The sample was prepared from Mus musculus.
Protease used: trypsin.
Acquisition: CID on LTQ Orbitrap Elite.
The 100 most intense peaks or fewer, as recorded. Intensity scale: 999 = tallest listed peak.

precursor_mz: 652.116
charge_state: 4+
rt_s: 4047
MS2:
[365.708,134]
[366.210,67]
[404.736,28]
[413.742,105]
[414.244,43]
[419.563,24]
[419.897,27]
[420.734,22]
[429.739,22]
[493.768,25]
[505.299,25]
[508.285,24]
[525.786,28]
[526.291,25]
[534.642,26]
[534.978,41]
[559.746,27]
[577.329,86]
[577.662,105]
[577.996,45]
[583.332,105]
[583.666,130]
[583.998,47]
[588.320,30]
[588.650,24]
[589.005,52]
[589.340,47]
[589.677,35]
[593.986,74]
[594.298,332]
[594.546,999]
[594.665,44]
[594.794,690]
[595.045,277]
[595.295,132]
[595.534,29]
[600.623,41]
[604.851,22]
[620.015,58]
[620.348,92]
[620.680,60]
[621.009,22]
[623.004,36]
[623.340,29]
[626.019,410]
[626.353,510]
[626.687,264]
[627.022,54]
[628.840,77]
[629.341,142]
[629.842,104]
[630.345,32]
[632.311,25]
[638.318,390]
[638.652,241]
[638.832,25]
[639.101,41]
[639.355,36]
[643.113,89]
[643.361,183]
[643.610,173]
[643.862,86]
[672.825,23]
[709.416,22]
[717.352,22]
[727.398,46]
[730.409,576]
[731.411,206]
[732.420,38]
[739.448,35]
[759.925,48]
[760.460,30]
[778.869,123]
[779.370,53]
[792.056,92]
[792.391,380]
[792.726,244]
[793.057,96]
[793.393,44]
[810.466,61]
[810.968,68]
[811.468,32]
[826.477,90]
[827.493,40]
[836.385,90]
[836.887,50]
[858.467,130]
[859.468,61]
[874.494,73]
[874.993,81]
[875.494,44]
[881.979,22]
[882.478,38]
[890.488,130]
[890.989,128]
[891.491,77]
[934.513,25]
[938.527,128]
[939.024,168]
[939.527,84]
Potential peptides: {"LSRTPALSPQRPLTTQQPQSGTLK": 0.90}
Modifications: none | Share of listed intensity explained: 40% | Bond coverage: 7 of 23 | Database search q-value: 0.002 | Organism: Mus musculus | Precursor neutral mass: 2604.435 Da | Cleavage: one end was not made by the enzyme | Stretches of unproven order: L1-L7, P9-L13, P18-Q19, S20-K24
Assignments: 730.41 y(7), 626.35 b(17)(3+)+i, 626.02 b(17)(3+), 626.69 b(17)(3+)+2i, 731.41 y(7)+i, 939.02 b(17)(2+)+i, 365.71 y(7)(2+), 583.67 b(16)(3+)+i, 890.49 y(16)(2+), 858.47 y(8), 890.99 y(16)(2+)+i, 938.53 b(17)(2+), 413.74 b(8)(2+), 583.33 b(16)(3+), 826.48 b(8), 939.53 b(17)(2+)+2i, 874.99 b(16)(2+)+i, 891.49 y(16)(2+)+2i, 874.49 b(16)(2+), 810.97 b(15)(2+)+i, 366.21 y(7)(2+)+i, 859.47 y(8)+i, 810.47 b(15)(2+), 627.02 b(17)(3+)+3i, 584.00 b(16)(3+)+2i, 875.49 b(16)(2+)+2i, 414.24 b(8)(2+)+i, 732.42 y(7)+2i, 882.48 y(16)-17(2+)+i, 623.00 y(17)(3+), 739.45 b(7), 811.47 b(15)(2+)+2i, 623.34 y(17)(3+)+i, 404.74 b(8)-18(2+), 505.30 y(5), 493.77 y(9)(2+), 429.74 y(8)(2+), 420.73 y(8)-18(2+), 881.98 y(16)-17(2+), 709.42 b(13)(2+)